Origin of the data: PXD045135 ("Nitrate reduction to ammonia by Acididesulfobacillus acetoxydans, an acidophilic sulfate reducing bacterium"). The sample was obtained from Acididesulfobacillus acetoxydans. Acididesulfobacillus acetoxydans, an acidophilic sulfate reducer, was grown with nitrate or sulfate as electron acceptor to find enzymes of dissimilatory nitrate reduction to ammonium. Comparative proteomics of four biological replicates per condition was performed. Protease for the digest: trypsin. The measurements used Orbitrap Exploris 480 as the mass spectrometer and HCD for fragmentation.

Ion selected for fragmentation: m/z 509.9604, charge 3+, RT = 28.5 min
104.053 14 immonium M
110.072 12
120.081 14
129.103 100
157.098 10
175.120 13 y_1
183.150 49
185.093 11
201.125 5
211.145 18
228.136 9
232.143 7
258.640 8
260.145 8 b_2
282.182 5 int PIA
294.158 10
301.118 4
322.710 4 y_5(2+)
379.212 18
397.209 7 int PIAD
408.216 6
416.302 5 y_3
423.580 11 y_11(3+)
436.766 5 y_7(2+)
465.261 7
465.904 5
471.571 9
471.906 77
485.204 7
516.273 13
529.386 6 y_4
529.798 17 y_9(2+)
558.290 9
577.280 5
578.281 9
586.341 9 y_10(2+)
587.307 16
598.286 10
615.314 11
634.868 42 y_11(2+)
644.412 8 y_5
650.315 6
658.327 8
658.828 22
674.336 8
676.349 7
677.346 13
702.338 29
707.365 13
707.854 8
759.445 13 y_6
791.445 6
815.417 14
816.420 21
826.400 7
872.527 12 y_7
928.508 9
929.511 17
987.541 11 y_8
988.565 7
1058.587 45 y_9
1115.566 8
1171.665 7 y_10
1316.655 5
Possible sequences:
#1 MKPIADLDDLLKR, probability 0.99
Modified residues: none; Calculated mass: 1526.8490 Da; Precursor mass error: +6.7 ppm; Matched intensity: 27%; Bond coverage: 10 of 12; Source protein: fructose-bisphosphate aldolase (DEACI_0562, A0A8S0WYF7); Taxon: Acididesulfobacillus acetoxydans; Observed mass: 1526.859 Da; Peptide ends: one end was not made by the enzyme; Order not fixed by the main ion series: M1-K2, L11-K12